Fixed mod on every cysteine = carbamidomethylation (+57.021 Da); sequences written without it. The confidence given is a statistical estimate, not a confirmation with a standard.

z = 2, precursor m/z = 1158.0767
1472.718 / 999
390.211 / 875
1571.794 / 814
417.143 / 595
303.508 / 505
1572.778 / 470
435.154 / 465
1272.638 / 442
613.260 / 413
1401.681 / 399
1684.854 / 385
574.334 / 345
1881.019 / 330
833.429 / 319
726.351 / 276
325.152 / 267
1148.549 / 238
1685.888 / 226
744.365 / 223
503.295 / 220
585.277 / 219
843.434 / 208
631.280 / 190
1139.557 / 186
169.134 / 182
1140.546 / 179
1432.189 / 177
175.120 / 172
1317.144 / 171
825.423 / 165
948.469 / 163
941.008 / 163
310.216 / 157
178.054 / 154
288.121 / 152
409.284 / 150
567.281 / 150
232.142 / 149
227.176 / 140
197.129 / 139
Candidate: ETGM[Oxidation]PVLVAENPLDCVAIGTGR
Probability: 50%
Alternatives: ETGM[Oxidation]PVIVAENPLDCVAIGTGR, probability 50%
I/L variants: identical fragment masses.
Measured neutral mass: 2314.139 Da
Explained peaks, taking the likeliest candidate: PV-CO internal = 169.134, y1 = 175.120, PV internal = 197.129, y2 = 232.142, b3 = 288.121, PVL internal = 310.216, y4 = 390.211, PVLV internal = 409.284, b4-H2O = 417.143, b4 = 435.154, y5 = 503.295, b6-CH4SO = 567.281, y6 = 574.334, PLDCV internal = 585.277, b6-H2O = 613.260, b6 = 631.280, b7-H2O = 726.351, b7 = 744.365, b8-H2O = 825.423, y8 = 833.429, b8 = 843.434, y18^2+ = 941.008, y9 = 948.469, b11-H2O = 1139.557, b11-NH3 = 1140.546, y12 = 1272.638, y13 = 1401.681, y14 = 1472.718, y15 = 1571.794, y16 = 1684.854, y18 = 1881.019

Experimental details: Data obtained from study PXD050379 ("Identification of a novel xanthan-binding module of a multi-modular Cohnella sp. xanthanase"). Species: Cohnella sp. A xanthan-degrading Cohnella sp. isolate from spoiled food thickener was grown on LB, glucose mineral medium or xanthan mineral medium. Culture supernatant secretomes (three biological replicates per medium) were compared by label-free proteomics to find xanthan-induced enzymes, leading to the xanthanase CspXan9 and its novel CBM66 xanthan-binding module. Sample conditions: strain: 56 VKM B-36720; genome: JAZDQE000000000; material: culture supernatant (secretome); extract: in-gel tryptic digest. For digestion, trypsin was used. The spectra come from Q Exactive HF, and fragmentation was by HCD.